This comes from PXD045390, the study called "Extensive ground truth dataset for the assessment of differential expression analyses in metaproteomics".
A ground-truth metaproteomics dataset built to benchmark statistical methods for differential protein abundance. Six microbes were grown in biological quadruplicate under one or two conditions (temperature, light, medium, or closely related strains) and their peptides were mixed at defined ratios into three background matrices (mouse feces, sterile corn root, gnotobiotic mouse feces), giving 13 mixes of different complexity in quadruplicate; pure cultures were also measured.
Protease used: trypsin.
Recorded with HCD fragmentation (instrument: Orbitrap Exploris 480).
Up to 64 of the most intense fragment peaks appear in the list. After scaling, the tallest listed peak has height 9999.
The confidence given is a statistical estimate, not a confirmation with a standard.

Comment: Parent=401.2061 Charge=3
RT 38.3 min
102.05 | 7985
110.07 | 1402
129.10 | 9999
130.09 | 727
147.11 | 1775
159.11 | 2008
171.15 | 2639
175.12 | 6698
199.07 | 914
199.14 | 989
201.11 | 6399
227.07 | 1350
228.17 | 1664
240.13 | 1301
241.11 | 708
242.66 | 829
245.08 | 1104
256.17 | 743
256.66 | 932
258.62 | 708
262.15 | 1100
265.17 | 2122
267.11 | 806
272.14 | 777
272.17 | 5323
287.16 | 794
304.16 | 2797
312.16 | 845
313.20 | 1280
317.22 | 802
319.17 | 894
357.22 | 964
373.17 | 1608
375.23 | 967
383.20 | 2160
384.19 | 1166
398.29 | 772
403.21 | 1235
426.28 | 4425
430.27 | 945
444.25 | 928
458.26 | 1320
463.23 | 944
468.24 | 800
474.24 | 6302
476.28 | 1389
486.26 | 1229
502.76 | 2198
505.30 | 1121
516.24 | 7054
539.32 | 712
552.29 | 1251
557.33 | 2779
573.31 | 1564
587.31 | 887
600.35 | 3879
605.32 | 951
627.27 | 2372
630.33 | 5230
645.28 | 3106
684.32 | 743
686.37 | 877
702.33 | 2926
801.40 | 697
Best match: VKESLEDPER (high)
Mods: none; Calculated monoisotopic mass: 1200.5986 Da; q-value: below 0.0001; Stretches of unproven order: V1-K2
Labelled peaks:
* 175.12 = y1
* 304.16 = y2
* 201.11 = y3²⁺
* 516.24 = y4
* 258.62 = y4²⁺
* 645.28 = y5
* 228.17 = b2
* 357.22 = b3
* 444.25 = b4
* 557.33 = b5
* 686.37 = b6
* 801.40 = b7
* 383.20 = y3-H2O
* 384.19 = y3-NH3
* 627.27 = y5-H2O
* 539.32 = b5-H2O
* 458.26 = internal-KESL
* 102.05 = imm(E)